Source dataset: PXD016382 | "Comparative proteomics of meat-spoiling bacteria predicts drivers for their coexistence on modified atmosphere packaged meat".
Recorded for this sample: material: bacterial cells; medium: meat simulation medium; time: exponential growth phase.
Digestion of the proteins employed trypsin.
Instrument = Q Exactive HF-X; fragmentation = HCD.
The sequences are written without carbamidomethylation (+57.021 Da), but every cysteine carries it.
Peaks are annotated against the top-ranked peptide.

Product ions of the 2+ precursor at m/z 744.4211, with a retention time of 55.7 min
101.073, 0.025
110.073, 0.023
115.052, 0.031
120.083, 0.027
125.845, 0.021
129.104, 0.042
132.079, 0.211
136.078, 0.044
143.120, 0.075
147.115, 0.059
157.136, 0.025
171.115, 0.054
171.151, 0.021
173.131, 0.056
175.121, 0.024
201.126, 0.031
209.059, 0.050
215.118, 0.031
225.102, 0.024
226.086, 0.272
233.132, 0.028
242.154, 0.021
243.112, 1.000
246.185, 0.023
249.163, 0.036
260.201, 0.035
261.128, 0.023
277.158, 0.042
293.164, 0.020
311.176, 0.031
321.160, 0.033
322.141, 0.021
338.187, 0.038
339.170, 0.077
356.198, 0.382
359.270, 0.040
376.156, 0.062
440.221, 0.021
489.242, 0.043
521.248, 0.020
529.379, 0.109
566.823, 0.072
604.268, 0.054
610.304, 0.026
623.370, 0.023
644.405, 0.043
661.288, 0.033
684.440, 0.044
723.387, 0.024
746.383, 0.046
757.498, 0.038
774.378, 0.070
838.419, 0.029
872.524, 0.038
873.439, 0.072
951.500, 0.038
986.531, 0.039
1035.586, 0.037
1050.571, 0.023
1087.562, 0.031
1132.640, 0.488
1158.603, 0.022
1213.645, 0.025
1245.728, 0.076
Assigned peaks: 101.073 -> imm(Q); 129.104 -> y1-H2O; 136.078 -> imm(Y); 143.120 -> internal-GI-CO; 147.115 -> y1; 171.115 -> internal-GI; 215.118 -> a2; 225.102 -> b2-H2O; 226.086 -> b2-NH3; 233.132 -> internal-PY-CO; 242.154 -> internal-QL; 243.112 -> b2; 260.201 -> y2; 261.128 -> internal-PY; 338.187 -> b3-H2O; 339.170 -> b3-NH3; 356.198 -> b3; 359.270 -> y3; 376.156 -> internal-PYD; 489.242 -> internal-LPYD; 529.379 -> y5; 566.823 -> y10(2+); 604.268 -> internal-PYDID; 623.370 -> y11(2+); 644.405 -> y6; 661.288 -> internal-PYDIDG; 757.498 -> y7; 872.524 -> y8; 1035.586 -> y9; 1132.640 -> y10; 1245.728 -> y11
Proposed sequence: NQLPYDIDGIVIK
Match confidence: confident
Elemental formula: C68H110N16O21
Precursor error: +16.5 ppm
Intensity explained: 73%
Bond coverage: 10 of 12
Protein match: DNA ligase (ligA, A0A1D2LXL3)
Protein positions: 270-282
Taxon: Brochothrix thermosphacta
Precursor neutral mass: 1486.828 Da
Order not shown by the fragments: N1-Q2, G9-I10
Probably mixed in: IYYVLDLGNTYR (2+), giving 175.121 -> y1; 277.158 -> b2; 440.221 -> b3; 610.304 -> y5; 723.387 -> y6; 838.419 -> y7; 951.500 -> y8; 1050.571 -> y9; 1213.645 -> y10